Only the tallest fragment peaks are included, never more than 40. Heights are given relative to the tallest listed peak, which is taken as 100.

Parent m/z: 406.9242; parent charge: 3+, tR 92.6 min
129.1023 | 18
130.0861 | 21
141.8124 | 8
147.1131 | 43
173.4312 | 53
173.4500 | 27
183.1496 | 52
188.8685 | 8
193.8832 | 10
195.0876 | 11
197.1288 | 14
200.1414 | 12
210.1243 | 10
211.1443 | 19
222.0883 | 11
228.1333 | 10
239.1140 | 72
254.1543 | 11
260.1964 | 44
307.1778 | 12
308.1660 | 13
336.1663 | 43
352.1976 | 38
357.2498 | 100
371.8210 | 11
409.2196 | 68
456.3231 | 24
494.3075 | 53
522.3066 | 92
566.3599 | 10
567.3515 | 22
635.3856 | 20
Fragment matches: 147.1131 y1 +K | 260.1964 y2 +L | 357.2498 y3 +P | 456.3231 y4 +V | 239.1140 b2 +TH | 352.1976 b3 +L | 409.2196 b4 +G | 522.3066 b5 +L | 635.3856 b6 +I | 129.1023 y1-H2O | 130.0861 y1-NH3 | 567.3515 y5-NH3 | 494.3075 a5 | 183.1496 int PL-CO | 197.1288 int VP | 200.1414 int QV-CO | 211.1443 int PL | 228.1333 int QV
Top hit: THLGLIQVPLK, almost certain
Theoretical neutral mass: 1217.7496 Da
Intensity explained: 75%
Bond coverage: 9 of 10
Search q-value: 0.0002
Measured neutral mass: 1217.751 Da
Residues the ladder does not order: T1-H2

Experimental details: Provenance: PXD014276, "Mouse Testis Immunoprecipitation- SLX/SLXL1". Taxonomy: Mus musculus. Recorded for this sample: material: testis lysate; treatment: SLX/SLXL1 antibody immunoprecipitation. Digest: trypsin. Fragment ions were generated by HCD.